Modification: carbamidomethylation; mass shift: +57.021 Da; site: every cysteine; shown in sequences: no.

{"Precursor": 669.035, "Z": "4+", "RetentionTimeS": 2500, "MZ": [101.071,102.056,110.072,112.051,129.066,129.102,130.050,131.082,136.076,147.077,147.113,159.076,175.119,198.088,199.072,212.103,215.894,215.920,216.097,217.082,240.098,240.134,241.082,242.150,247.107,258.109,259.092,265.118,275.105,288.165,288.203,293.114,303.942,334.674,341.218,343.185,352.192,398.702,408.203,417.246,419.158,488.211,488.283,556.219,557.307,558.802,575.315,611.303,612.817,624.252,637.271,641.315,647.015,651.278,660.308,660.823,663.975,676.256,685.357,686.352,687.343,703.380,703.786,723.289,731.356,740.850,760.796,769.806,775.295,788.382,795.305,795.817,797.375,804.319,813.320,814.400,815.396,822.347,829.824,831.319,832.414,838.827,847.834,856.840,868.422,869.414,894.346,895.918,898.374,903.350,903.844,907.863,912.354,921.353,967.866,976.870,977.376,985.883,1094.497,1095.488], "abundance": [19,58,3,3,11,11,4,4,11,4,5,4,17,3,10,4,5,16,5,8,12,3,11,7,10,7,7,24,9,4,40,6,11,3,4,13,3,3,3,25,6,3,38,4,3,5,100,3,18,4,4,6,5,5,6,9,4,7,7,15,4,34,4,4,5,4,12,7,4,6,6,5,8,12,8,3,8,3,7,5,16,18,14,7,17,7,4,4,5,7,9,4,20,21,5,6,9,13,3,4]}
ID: EYGSQEGKHEYDDSSEEQSAEIR (prob. 0.99)
Modifications: none
Chemical formula: C109H161N31O48
Explained intensity: 67%
Protein: Isoform 2 of RNA-binding protein 10 (Rbm10, Q99KG3-2)
Organism: Mus musculus
Precursor neutral mass: 2672.111 Da
Order not fixed by the main ion series: E1-Y2, G3-D13
Peak labels: 101.07: immonium Q; 102.06: a1; 110.07: immonium H; 131.08: internal SA-CO; 136.08: immonium Y; 159.08: internal SA; 175.12: y1; 198.09: internal SQ-H2O; 199.07: internal SE-H2O; 216.10: internal SQ; 217.08: internal SE; 240.10: internal QE-H2O; 241.08: internal EE-H2O; 258.11: internal QE; 259.09: internal EE; 265.12: a2; 275.11: b2-H2O; 288.17: y5 2+; 288.20: y2; 293.11: b2; 343.19: y6-H2O 2+; 352.19: y6 2+; 408.20: y7-NH3 2+; 417.25: y3; 419.16: b4-H2O; 488.28: y4; 557.31: y5-H2O; 575.32: y5; 676.26: b6-H2O; 685.36: y6-H2O; 686.35: y6-NH3; 703.38: y6; 703.79: b12-NH3 2+; 760.80: b13-H2O 2+; 769.81: b13 2+; 804.32: b14-H2O 2+; 813.32: b14 2+; 814.40: y7-H2O; 815.40: y7-NH3; 832.41: y7; 847.83: b15-H2O 2+; 856.84: b15 2+; 912.35: b16-H2O 2+; 921.35: b16 2+; 976.87: b17-H2O 2+; 977.38: b17-NH3 2+; 985.88: b17 2+

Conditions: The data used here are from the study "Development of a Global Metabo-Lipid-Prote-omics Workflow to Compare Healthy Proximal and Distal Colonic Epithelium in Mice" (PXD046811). The analysed material came from Mus musculus. Experimental condition: genotype: wild type; health: healthy. Enzyme: trypsin. Spectra were acquired by HCD fragmentation; the instrument was Q Exactive HF-X.